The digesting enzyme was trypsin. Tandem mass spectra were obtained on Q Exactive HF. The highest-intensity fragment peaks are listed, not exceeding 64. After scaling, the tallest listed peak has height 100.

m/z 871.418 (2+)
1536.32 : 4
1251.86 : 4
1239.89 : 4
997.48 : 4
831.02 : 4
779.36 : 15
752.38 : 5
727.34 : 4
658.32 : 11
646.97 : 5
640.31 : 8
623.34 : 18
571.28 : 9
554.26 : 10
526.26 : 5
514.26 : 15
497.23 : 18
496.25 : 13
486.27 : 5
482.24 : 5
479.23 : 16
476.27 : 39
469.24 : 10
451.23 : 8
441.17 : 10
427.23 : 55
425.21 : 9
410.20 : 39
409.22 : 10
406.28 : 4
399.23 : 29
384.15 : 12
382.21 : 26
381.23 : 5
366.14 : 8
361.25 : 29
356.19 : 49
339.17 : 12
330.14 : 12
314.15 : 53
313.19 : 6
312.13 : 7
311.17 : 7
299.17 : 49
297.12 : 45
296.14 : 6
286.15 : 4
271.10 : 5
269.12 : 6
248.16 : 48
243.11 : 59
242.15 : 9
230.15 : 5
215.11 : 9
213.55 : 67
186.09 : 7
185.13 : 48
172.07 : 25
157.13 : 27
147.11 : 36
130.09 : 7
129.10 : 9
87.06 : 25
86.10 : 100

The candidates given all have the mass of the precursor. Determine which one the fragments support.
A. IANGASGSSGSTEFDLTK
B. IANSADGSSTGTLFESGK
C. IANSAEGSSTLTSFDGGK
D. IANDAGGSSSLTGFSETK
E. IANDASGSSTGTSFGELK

(A)
b and y ions with a match: 15 for A, 4 for B, 4 for C, 5 for D and 4 for E.

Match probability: 0.99
Fragment matches:
147.11	y1
248.16	y2
361.25	y3
476.27	y4
623.34	y5
752.38	y6
997.48	y9
779.36	y16^2
185.13	b2
299.17	b3
356.19	b4
427.23	b5
514.26	b6
571.28	b7
658.32	b8
129.10	y1-H2O
130.09	y1-NH3
230.15	y2-H2O
339.17	b4-NH3
409.22	b5-H2O
410.20	b5-NH3
496.25	b6-H2O
497.23	b6-NH3
554.26	b7-NH3
640.31	b8-H2O
727.34	b9-H2O
157.13	a2
399.23	a5
486.27	a6
172.07	int. NG
186.09	int. AN
243.11	int. ANG
314.15	int. ANGA
330.14	int. NGAS
86.10	Imm-L/I
87.06	Imm-N